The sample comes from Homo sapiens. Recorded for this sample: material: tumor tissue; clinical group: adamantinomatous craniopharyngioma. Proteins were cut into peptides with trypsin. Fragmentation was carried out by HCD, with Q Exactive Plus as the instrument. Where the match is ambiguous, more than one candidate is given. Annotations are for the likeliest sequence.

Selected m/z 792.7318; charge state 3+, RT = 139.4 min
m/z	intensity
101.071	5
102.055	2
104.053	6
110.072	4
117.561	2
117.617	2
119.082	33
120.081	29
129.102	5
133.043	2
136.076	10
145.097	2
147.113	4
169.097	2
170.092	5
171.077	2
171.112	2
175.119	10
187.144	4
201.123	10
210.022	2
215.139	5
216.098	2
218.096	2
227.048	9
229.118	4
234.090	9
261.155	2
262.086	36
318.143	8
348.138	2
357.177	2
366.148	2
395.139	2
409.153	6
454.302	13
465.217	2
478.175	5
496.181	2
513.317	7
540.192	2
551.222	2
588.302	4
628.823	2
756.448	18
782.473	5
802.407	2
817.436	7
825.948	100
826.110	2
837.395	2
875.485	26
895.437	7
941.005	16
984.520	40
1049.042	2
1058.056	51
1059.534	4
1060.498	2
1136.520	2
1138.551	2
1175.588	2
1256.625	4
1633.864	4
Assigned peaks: 175.119 = y1 +R, 513.317 = y4 +PQL, 756.448 = y6 +SR, 825.948 = y14++, 875.485 = y15++ +V, 941.005 = y16++ +M, 984.520 = y17++ +S, 1058.056 = y18++ +F, 262.086 = b2 +TC[Carbamidomethyl], 409.153 = b3 +F, 496.181 = b4 +S, 1633.864 = y14-NH3, 817.436 = y14-NH3++, 1049.042 = y18-H2O++, 478.175 = b4-H2O, 234.090 = a2, 169.097 = internal PA, 201.123 = internal LD-CO, 229.118 = internal LD, 348.138 = internal FSM-H2O, 366.148 = internal FSM, 395.139 = internal C[Carbamidomethyl]FS, 465.217 = internal FSMV, 101.071 = imm(Q), 102.055 = imm(E), 104.053 = imm(M), 120.081 = imm(F), 133.043 = imm(C(cam))
Potential peptides:
1. TC[Carbamidomethyl]FSMVPALQQELDSRPQLR (90%)
Modified residues: carbamidomethylation on C2 | Molecular formula: C101H166N30O32S2 | Calculated mass: 2375.1726 Da | Explained intensity: 71% | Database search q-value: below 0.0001 | Organism: Homo sapiens | Observed mass: 2375.174 Da | Residues the ladder does not order: T1-C2, P7-D14, S15-R16, P17-L19